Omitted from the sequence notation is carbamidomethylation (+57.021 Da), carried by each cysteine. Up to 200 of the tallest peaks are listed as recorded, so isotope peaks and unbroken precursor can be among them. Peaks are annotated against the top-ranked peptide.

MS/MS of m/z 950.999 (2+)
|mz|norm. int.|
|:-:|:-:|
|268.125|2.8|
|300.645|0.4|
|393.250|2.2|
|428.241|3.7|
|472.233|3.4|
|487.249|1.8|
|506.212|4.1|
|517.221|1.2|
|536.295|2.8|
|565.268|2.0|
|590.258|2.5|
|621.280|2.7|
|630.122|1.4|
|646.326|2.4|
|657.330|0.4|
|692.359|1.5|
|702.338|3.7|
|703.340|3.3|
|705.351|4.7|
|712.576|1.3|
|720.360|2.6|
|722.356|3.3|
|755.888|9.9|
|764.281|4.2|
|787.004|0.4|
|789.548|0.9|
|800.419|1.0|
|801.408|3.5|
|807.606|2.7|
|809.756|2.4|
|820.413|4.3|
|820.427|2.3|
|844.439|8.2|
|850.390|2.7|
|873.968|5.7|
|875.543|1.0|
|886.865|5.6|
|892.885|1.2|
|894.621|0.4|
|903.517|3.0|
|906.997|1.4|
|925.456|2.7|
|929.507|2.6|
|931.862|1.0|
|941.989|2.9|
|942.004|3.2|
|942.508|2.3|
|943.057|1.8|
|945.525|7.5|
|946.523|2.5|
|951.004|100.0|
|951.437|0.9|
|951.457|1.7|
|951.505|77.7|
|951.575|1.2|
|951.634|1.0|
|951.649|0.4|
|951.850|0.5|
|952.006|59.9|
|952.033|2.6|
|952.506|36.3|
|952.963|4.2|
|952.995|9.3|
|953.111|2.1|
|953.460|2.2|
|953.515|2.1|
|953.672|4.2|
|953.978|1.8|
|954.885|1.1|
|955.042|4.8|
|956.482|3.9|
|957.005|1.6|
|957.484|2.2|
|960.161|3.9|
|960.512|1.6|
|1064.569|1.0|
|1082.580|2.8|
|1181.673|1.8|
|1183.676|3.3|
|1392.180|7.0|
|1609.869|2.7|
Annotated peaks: 393.250 y3 +VFK; 945.525 y8; 1082.580 y9 +H; 1181.673 y10 +V; 720.360 b7; 956.482 b9 +VH; 705.351 b13(2+); 1064.569 y9-H2O; 702.338 b7-H2O; 801.408 b8-H2O; 692.359 a7; 942.004 precursor-H2O(2+); 951.004 precursor(2+); 703.340 b7-H2O isotope; 942.508 precursor-H2O(2+) isotope; 946.523 y8 isotope; 951.505 precursor(2+) isotope; 957.484 b9 isotope
Sequence: TLDGVYAVHPQLDVVFK 90%
Molecular formula: C89H137N21O25 | Share of listed intensity explained: 46% | Backbone bonds with an ion: 5 of 16 | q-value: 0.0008 | Neutral mass: 1899.983 Da | Order taken from the database: T1-A7, P10-D13, V15-K17

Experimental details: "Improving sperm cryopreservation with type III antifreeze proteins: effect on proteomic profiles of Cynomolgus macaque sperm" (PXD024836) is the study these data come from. Experimental condition: organism: Macaca fascicularis; material: sperm. The peptides result from digestion with trypsin. The instrument in this experiment was timsTOF Pro.